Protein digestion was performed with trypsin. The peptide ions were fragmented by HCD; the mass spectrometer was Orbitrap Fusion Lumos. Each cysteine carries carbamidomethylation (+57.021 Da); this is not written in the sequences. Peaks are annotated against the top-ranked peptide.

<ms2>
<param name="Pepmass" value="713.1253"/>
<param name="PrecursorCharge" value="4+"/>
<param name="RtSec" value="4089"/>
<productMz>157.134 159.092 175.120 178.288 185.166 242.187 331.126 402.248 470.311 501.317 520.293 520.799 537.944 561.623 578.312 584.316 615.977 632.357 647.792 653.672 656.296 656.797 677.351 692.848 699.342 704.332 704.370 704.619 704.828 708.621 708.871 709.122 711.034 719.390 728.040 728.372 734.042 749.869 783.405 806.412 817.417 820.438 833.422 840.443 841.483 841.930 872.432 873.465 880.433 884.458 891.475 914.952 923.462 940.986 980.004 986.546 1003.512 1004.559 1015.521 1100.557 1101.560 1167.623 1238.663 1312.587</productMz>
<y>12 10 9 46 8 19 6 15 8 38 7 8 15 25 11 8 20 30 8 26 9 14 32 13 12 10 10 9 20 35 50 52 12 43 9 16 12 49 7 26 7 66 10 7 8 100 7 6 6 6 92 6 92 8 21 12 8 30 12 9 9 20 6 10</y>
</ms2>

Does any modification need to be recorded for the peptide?
No modifications to list.

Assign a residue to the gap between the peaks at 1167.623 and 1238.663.
A gap of 71.040 fits alanine (A), residue mass 71.037.

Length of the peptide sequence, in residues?
Number of residues: 26.

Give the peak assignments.
175.120 -> y1 +R; 402.248 -> y3 +NL; 501.317 -> y4 +V; 632.357 -> y5 +M; 719.390 -> y6 +S; 820.438 -> y7 +T; 891.475 -> y8 +A; 1004.559 -> y9 +I; 1167.623 -> y10 +Y; 584.316 -> y10++; 1238.663 -> y11 +A; 520.799 -> b9++; 578.312 -> b10++ +D; 692.848 -> b13++ +GGD; 749.869 -> b14++ +N; 806.412 -> b15++ +L; 537.944 -> b15+++; 841.930 -> b16++ +A; 561.623 -> b16+++; 923.462 -> b17++ +Y; 615.977 -> b17+++; 980.004 -> b18++ +I; 653.672 -> b18+++; 1015.521 -> b19++ +A; 677.351 -> b19+++; 711.034 -> b20+++ +T; 873.465 -> y8-H2O; 986.546 -> y9-H2O; 833.422 -> b16-NH3++; 914.952 -> b17-NH3++; 1100.557 -> b21-H2O++; 708.621 -> parent-H2O++++; 708.871 -> parent-NH3++++; 331.126 -> internal-NES; 709.122 -> parent-NH3++++ isotope

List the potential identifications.
1. RKNESQLALDGGDNLAYIATSMVNLR (99%)

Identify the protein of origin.
Peptide chain release factor 3 (prfC, P0A7I6), residues 487 to 512.